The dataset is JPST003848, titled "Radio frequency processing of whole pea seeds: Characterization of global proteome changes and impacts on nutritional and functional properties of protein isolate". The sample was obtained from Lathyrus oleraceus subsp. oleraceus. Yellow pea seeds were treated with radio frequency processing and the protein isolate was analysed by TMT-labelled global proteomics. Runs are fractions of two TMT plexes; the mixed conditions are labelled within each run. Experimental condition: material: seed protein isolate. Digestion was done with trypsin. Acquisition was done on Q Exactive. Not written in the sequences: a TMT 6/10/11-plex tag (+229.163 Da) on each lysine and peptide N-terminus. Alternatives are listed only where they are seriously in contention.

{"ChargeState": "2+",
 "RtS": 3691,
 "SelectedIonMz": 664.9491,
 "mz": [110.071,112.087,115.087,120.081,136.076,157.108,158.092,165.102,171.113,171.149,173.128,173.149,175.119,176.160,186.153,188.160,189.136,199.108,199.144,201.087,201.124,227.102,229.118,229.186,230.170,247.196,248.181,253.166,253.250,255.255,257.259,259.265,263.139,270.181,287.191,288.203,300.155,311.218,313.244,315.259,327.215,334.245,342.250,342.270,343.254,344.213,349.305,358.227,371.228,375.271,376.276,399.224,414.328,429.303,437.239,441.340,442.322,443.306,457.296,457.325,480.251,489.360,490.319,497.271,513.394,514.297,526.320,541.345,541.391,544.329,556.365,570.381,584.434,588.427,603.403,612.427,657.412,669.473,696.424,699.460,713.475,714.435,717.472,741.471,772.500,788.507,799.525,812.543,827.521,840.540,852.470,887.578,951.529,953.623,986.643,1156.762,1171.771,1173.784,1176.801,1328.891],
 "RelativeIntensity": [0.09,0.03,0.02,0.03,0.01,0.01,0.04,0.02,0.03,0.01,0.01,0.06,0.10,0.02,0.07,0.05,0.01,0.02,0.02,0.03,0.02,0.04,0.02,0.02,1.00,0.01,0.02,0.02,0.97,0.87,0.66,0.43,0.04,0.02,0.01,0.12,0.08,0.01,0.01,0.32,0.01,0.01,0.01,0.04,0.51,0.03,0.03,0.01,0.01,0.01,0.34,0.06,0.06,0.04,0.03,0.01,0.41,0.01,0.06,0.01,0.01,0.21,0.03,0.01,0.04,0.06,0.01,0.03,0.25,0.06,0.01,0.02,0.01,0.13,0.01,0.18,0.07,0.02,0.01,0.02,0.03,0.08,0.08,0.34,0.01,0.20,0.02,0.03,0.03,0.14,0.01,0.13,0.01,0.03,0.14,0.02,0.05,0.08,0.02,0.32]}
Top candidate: IVVAEVIK
Chance of being right: 0.99
Modifications: only the fixed ones; Precursor error: -0.6 ppm; Cleavages seen: 7 of 7; Taxon: Pisum sativum; Order not shown by the fragments: none
Fragment assignments: 376.276 = y1 | 489.360 = y2 | 588.427 = y3 | 717.472 = y4 | 788.507 = y5 | 887.578 = y6 | 986.643 = y7 | 343.254 = b1 | 442.322 = b2 | 541.391 = b3 | 612.427 = b4 | 741.471 = b5 | 840.540 = b6 | 953.623 = b7 | 699.460 = y4-H2O | 315.259 = a1 | 414.328 = a2 | 513.394 = a3 | 584.434 = a4 | 713.475 = a5 | 812.543 = a6 | 1328.891 = precursor | 270.181 = int VVA | 300.155 = int VAE | 399.224 = int VVAE | 230.170 = intact tag